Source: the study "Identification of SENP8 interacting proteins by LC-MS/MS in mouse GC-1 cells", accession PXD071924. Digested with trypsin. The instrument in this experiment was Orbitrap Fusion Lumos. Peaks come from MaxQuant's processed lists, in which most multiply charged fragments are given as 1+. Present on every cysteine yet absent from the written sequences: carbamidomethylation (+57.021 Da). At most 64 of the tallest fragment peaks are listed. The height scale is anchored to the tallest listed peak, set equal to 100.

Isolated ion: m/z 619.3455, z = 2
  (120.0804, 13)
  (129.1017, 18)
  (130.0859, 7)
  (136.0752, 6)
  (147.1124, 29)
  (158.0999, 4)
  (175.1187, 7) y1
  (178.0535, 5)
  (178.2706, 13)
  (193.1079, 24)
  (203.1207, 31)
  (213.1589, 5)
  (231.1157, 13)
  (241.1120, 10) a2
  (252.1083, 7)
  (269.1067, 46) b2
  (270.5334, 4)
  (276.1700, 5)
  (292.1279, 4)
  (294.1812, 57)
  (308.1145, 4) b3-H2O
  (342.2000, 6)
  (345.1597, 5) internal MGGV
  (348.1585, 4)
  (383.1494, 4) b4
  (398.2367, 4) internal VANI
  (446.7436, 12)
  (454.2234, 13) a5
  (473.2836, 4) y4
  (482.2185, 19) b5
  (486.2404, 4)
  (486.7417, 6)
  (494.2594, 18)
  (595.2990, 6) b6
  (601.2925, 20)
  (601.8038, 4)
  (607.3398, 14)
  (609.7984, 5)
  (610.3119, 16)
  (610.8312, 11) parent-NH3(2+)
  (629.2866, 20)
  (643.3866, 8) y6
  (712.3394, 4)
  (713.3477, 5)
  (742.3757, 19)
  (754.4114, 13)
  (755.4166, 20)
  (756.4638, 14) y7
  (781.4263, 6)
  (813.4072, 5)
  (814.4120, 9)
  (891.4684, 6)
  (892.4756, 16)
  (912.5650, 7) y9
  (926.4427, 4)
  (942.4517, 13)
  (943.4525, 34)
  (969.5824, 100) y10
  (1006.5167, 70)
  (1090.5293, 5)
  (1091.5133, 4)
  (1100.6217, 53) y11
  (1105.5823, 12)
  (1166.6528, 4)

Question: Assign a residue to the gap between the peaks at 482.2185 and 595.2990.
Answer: A residue mass of 113.0841, that of leucine or isoleucine (L/I), matches the observed gap of 113.0805.

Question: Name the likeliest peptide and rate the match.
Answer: {"HMGGVLAVANIR": 0.99}

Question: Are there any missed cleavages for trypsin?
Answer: No site was missed.

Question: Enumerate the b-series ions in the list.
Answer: b2, b4, b5 and b6.

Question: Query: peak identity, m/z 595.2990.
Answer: Peak at m/z 595.2990, assigned b6: the first 6 residues (HMGGVL), charge 1+.

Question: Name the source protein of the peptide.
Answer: Prolyl endopeptidase (Prep, Q9QUR6), residues 494 to 505.